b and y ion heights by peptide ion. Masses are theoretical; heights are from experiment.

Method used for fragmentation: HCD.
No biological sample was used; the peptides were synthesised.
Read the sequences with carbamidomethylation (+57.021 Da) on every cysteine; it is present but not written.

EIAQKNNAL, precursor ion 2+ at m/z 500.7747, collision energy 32
132.1019 | 594 [y1]
203.1390 | 238 [y2]
243.1339 | 450 [b2]
314.1711 | 125 [b3]
559.3198 | 602 [y5]
687.3784 | 230 [y6]
758.4155 | 1000 [y7]
798.4105 | 76 [b7]

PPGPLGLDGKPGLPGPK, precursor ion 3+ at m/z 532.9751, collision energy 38
147.1128 | 79 [y1]
195.1128 | 36 [b2]
244.1656 | 196 [y2]
252.1343 | 107 [b3]
301.1870 | 106 [y3]
333.2027 | 360 [y7 2+]
349.1870 | 24 [b4]
397.2502 | 11 [y8 2+]
398.2398 | 927 [y4]
425.7609 | 14 [y9 2+]
462.2711 | 79 [b5]
483.2744 | 11 [y10 2+]
511.3239 | 64 [y5]
515.2900 | 14 [b11 2+]
519.2925 | 130 [b6]
543.8007 | 15 [b12 2+]
568.3453 | 227 [y6]
624.8691 | 37 [y13 2+]
632.3766 | 105 [b7]
665.3981 | 1000 [y7]
673.3956 | 81 [y14 2+]
677.3799 | 10 [b15 2+]
701.9062 | 63 [y15 2+]
747.4036 | 250 [b8]
750.4327 | 78 [y16 2+]
793.4930 | 17 [y8]
804.4250 | 46 [b9]
850.5145 | 59 [y9]
932.5200 | 41 [b10]
965.5414 | 54 [y10]
1078.6255 | 20 [y11]
1135.6470 | 44 [y12]
1248.7311 | 16 [y13]

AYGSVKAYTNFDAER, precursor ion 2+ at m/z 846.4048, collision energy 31
175.1190 | 361 [y1]
235.1077 | 184 [b2]
292.1292 | 134 [b3]
375.1987 | 415 [y3]
379.1612 | 259 [b4]
478.2296 | 85 [b5]
490.2256 | 74 [y4]
606.3246 | 142 [b6]
607.7936 | 298 [y10 2+]
657.3279 | 139 [y11 2+]
677.3617 | 306 [b7]
729.3546 | 294 [y13 2+]
751.3369 | 131 [y6]
810.8863 | 81 [y14 2+]
840.4250 | 149 [b8]
852.3846 | 340 [y7]
1015.4479 | 705 [y8]
1086.4851 | 1000 [y9]
1214.5801 | 696 [y10]
1313.6484 | 124 [y11]
1457.7019 | 97 [y13]

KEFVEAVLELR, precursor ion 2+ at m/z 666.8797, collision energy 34
175.1190 | 260 [y1]
258.1448 | 281 [b2]
288.2030 | 591 [y2]
405.2133 | 226 [b3]
417.2456 | 119 [y3]
504.2816 | 135 [b4]
530.3297 | 228 [y4]
538.3110 | 7 [y9 2+]
629.3981 | 267 [y5]
633.3243 | 70 [b5]
700.4352 | 627 [y6]
704.3614 | 57 [b6]
803.4298 | 67 [b7]
829.4778 | 1000 [y7]
916.5139 | 38 [b8]
928.5462 | 564 [y8]
1045.5564 | 39 [b9]
1075.6146 | 976 [y9]
1158.6405 | 9 [b10]
1204.6572 | 524 [y10]

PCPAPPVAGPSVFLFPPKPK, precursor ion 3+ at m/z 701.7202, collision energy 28
147.1128 | 126 [y1]
244.1656 | 125 [y2]
258.0907 | 829 [b2]
426.1806 | 215 [b4]
469.3133 | 39 [y4]
523.2333 | 70 [b5]
566.3661 | 536 [y5]
628.8737 | 134 [y11 2+]
657.3845 | 113 [y12 2+]
713.4344 | 280 [y6]
719.3545 | 171 [b7]
790.3916 | 171 [b8]
790.9636 | 48 [y15 2+]
826.5186 | 188 [y7]
839.4900 | 1000 [y16 2+]
847.4131 | 220 [b9]
923.5349 | 742 [y18 2+]
973.5870 | 183 [y8]
1072.6554 | 53 [y9]
1130.5663 | 60 [b12]
1256.7401 | 50 [y11]
1277.6348 | 61 [b13]
1313.7616 | 63 [y12]

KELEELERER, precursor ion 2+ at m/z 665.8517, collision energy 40
175.1190 | 1000 [y1]
258.1448 | 197 [b2]
304.1616 | 246 [y2]
351.6983 | 75 [y5 2+]
371.2289 | 117 [b3]
416.2196 | 165 [y6 2+]
460.2627 | 178 [y3]
480.7409 | 77 [y7 2+]
500.2715 | 84 [b4]
537.2829 | 651 [y8 2+]
589.3052 | 58 [y4]
601.8042 | 223 [y9 2+]
629.3141 | 83 [b5]
702.3893 | 141 [y5]
742.3981 | 40 [b6]
831.4319 | 140 [y6]
871.4407 | 96 [b7]
960.4745 | 123 [y7]
1027.5419 | 56 [b8]
1073.5586 | 90 [y8]
1156.5845 | 82 [b9]

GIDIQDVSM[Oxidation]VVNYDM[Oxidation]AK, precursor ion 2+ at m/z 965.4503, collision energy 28
147.1128 | 72 [y1]
171.1128 | 105 [b2]
218.1499 | 72 [y2]
286.1397 | 974 [b3]
365.1853 | 205 [y3]
399.2238 | 298 [b4]
480.2122 | 318 [y4]
527.2824 | 106 [b5]
642.3093 | 145 [b6]
643.2756 | 270 [y5]
741.3777 | 275 [b7]
757.3185 | 923 [y6]
766.3420 | 149 [y13 2+]
822.8840 | 38 [y14 2+]
828.4098 | 39 [b8]
856.3869 | 525 [y7]
955.4553 | 283 [y8]
975.4452 | 71 [b9]
1074.5135 | 120 [b10]
1102.4907 | 207 [y9]
1173.5820 | 59 [b11]
1189.5228 | 1000 [y10]
1288.5912 | 239 [y11]
1403.6182 | 459 [y12]
1450.6882 | 75 [b13]
1531.6768 | 192 [y13]

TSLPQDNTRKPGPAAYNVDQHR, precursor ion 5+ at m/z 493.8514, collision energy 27
156.5926 | 30 [y2 2+]
175.1190 | 103 [y1]
189.0870 | 610 [b2]
220.6219 | 84 [y3 2+]
278.1353 | 119 [y4 2+]
312.1779 | 129 [y2]
327.6695 | 101 [y5 2+]
384.6910 | 94 [y6 2+]
440.2365 | 322 [y3]
442.2180 | 93 [y12 3+]
466.2227 | 258 [y7 2+]
501.7412 | 45 [y8 2+]
537.2598 | 220 [y9 2+]
555.2634 | 934 [y4]
570.6325 | 48 [y15 3+]
585.7861 | 77 [y10 2+]
608.6469 | 111 [y16 3+]
646.9891 | 190 [y17 3+]
654.3318 | 288 [y5]
662.8233 | 88 [y12 2+]
689.6754 | 335 [y18 3+]
722.0262 | 1000 [y19 3+]
768.3748 | 161 [y6]
931.4380 | 48 [y7]

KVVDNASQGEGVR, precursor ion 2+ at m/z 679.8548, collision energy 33
175.1190 | 161 [y1]
228.1707 | 137 [b2]
274.1874 | 20 [y2]
314.1767 | 22 [b6 2+]
327.2391 | 156 [b3]
331.2088 | 148 [y3]
442.2660 | 207 [b4]
460.2514 | 28 [y4]
517.2729 | 164 [y5]
556.3090 | 18 [b5]
566.2731 | 33 [y11 2+]
615.8073 | 16 [y12 2+]
627.3461 | 68 [b6]
645.3315 | 87 [y6]
714.3781 | 15 [b7]
732.3635 | 410 [y7]
803.4006 | 248 [y8]
842.4366 | 15 [b8]
917.4435 | 547 [y9]
1028.5007 | 34 [b10]
1032.4705 | 623 [y10]
1085.5222 | 21 [b11]
1131.5389 | 1000 [y11]
1184.5906 | 32 [b12]
1230.6073 | 328 [y12]